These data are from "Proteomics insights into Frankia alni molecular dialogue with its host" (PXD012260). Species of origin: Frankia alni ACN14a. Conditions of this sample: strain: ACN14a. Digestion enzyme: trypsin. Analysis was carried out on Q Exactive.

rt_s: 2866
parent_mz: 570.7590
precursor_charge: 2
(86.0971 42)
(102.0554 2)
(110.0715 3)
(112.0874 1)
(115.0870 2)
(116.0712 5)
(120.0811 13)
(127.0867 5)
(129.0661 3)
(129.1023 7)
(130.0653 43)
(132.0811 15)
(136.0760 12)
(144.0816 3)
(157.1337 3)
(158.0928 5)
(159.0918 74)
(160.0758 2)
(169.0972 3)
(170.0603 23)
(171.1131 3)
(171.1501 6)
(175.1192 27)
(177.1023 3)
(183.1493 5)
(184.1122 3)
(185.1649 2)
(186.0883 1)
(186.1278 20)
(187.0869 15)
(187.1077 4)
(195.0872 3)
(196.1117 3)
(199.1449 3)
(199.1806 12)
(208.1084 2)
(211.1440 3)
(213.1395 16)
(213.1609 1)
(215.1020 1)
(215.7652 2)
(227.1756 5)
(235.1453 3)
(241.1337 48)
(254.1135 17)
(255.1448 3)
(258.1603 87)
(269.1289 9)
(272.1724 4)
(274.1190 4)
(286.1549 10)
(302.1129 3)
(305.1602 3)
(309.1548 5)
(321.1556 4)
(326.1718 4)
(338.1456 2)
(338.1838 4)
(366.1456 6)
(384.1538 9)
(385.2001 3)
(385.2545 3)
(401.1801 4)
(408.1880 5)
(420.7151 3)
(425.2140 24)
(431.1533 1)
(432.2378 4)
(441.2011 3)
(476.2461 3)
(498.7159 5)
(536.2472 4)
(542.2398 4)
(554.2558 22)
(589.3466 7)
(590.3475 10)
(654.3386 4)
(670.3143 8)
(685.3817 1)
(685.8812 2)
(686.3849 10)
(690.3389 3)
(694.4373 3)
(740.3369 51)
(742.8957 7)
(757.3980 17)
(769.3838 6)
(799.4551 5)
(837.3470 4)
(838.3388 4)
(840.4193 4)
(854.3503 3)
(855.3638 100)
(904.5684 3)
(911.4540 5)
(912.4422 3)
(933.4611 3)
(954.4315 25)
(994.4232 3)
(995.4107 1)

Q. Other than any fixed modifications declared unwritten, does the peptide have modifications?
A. None to report.

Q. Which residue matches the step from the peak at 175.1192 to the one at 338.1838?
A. The distance between the peaks is 163.0646, which fits the residue mass of tyrosine (Y), 163.0633.

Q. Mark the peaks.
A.
855.3638: y6
258.1603: a2
159.0918: imm(W)
740.3369: y5
175.1192: y1
954.4315: y7
425.2140: y3
554.2558: y4
136.0760: imm(Y)
286.1549: b2
408.1880: y3-NH3
158.0928: y1-NH3
401.1801: b3
187.1077: int. VD-CO
321.1556: y2-NH3
838.3388: y6-NH3
274.1190: int. DW-CO
837.3470: y6-H2O
338.1838: y2
536.2472: y4-H2O
302.1129: int. DW
102.0554: imm(E)
112.0874: imm(R-NH3)
431.1533: int. DWE
215.1020: int. VD

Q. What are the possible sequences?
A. WVDWESYR
Match probability: 0.99
Probable co-eluting peptide: RPSAEEVAALDSVLPR (3+), giving y2 272.1724, y3 385.2545, b6 670.3143, y6 686.3849, b7 769.3838, b8 840.4193, b9 911.4540